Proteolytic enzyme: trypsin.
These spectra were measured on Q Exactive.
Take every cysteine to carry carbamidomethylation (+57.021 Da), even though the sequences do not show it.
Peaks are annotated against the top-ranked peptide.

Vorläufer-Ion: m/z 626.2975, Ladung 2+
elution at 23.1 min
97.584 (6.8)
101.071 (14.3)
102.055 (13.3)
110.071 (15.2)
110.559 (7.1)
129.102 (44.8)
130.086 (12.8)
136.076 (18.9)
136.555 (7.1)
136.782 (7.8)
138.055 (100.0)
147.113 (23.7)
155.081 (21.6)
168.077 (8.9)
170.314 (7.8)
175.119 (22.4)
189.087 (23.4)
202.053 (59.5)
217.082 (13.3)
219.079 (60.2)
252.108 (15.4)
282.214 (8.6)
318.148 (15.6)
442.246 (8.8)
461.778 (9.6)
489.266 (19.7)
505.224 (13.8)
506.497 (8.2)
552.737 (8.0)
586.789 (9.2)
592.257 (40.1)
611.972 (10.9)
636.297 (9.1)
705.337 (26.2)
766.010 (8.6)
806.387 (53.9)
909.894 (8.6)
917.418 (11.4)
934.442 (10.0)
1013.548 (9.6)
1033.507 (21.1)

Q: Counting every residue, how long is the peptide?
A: A total of 11 residues.

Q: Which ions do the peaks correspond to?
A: 147.113 -> y1, 505.224 -> y4, 592.257 -> y5, 705.337 -> y6, 806.387 -> y7, 934.442 -> y8, 1033.507 -> y9, 219.079 -> b2, 318.148 -> b3, 129.102 -> y1-H2O, 130.086 -> y1-NH3, 917.418 -> y8-NH3, 155.081 -> b2-CH4SO, 101.071 -> imm. Q

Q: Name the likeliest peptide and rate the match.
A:
* AM(+15.99)VQTISDQDK [0.99]

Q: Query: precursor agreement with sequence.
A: The expected m/z is 626.2979, making the error -0.7 ppm.

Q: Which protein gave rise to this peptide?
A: Tetraspanin (CD81, A0A671U7Q3), residues 134 to 144.

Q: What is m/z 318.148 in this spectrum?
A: Identity of m/z 318.148: b3 - the first 3 residues (AMV), charge 1+.